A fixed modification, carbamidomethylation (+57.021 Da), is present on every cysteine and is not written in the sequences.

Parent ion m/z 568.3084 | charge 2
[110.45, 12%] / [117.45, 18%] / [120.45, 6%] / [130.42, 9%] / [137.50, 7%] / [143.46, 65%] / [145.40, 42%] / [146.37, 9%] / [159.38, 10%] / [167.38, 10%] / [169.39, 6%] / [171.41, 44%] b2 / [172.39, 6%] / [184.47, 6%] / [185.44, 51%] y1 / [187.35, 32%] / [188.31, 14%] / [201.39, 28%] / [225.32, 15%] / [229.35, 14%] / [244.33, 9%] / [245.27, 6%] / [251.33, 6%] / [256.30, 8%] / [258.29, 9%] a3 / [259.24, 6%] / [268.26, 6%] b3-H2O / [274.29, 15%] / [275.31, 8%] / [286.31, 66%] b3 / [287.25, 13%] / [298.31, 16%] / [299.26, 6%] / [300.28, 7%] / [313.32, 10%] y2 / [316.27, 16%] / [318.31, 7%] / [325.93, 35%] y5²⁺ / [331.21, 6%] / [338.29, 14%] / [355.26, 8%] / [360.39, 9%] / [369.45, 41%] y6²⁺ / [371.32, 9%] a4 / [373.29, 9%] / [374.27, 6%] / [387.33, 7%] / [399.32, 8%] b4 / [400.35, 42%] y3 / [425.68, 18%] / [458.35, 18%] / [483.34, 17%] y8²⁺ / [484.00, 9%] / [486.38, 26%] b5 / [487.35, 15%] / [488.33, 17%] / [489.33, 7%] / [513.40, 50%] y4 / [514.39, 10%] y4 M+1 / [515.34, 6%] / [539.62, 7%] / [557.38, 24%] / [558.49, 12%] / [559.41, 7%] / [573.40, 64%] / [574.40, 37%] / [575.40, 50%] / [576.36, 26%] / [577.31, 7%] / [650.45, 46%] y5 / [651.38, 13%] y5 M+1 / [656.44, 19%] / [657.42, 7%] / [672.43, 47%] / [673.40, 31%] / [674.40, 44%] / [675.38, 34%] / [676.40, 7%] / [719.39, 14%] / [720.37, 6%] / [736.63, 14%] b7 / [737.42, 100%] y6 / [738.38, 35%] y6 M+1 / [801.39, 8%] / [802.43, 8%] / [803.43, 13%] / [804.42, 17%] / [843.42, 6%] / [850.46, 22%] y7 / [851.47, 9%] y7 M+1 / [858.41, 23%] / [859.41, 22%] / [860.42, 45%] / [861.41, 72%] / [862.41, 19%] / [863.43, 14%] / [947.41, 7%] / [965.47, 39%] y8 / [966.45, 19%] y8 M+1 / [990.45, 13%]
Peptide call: GLDISHISQR(+10)
ID confidence: 0.99
Mods: a heavy SILAC label on R10; Molecular formula: C41[13C]6H80N12[15N]4O16; From protein: Nuclear pore complex protein Nup93 (NUP93, Q8N1F7); Location: 68-77; Stretches of unproven order: G1-L2

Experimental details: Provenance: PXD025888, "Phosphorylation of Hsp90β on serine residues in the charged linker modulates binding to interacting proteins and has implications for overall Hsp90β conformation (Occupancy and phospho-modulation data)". The sample was sourced from Homo sapiens. Mass spectrometer: Orbitrap Fusion. Fragment masses are of low resolution, good to about 0.5 m/z.